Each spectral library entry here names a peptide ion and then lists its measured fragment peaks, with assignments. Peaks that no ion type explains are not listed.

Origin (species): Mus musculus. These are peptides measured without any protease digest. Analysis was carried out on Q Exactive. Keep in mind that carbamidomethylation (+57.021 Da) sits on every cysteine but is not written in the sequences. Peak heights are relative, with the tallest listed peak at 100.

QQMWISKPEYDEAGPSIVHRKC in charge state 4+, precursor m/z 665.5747
104.053 4 Imm-M
110.072 2 Imm-H
129.066 5 internal AG
136.076 3 Imm-Y
159.091 9 Imm-W
179.048 2 y1
199.107 2 internal PE-CO
216.134 8 internal SK
227.102 4 internal PE
239.113 3 b2-H2O
240.097 9 b2-NH3
257.124 4 b2
290.132 4 internal MW-CO
318.126 6 internal MW
370.153 2 b3-H2O
371.137 6 b3-NH3
463.244 3 y3
505.192 3 internal PEYD
556.230 2 b4-H2O
557.216 8 b4-NH3
600.302 13 y4
669.314 4 b5-H2O
699.370 14 y5
756.349 2 b6-H2O
812.455 4 y6
884.440 3 b7-H2O
899.483 2 y7
996.539 12 y8
1053.555 12 y9
1124.600 8 y10
1235.626 3 y11-H2O
1253.633 8 y11
1368.648 8 y12
1531.727 14 y13
1642.776 2 y14-H2O
1660.777 7 y14
1739.812 6 y15-H2O
1757.823 100 y15
1885.923 13 y16
1972.959 27 y17
2086.034 31 y18
2255.088 6 y19-NH3
2272.106 28 y19
2403.145 18 y20
How sure: 99%